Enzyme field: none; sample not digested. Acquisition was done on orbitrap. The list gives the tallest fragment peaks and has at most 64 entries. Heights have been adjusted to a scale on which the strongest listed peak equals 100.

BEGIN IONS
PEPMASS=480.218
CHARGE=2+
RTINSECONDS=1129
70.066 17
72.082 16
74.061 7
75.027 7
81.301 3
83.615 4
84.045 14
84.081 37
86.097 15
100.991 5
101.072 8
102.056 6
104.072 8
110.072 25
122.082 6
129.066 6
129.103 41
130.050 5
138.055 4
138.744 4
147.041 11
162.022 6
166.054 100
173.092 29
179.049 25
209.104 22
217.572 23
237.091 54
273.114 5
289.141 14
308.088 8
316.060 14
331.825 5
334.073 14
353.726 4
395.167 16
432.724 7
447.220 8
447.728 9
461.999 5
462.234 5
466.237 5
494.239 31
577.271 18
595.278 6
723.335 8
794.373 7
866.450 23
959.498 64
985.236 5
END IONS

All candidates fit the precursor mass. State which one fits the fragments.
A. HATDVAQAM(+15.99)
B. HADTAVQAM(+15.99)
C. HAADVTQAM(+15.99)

HAADVTQAM(+15.99), choice C.

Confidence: 99%
Labelled peaks: 166.054 -> y1 | 237.091 -> y2 | 494.239 -> b5 | 173.092 -> y2-CH4SO | 110.072 -> Imm-H | 209.104 -> b2 | 577.271 -> b6-H2O | 395.167 -> b4 | 72.082 -> Imm-V | 289.141 -> b6-H2O(2+) | 84.045 -> Imm-Q-NH3 | 723.335 -> b7 | 101.072 -> Imm-Q | 794.373 -> b8 | 74.061 -> Imm-T | 102.056 -> y1-CH4SO | 595.278 -> b6 | 466.237 -> a5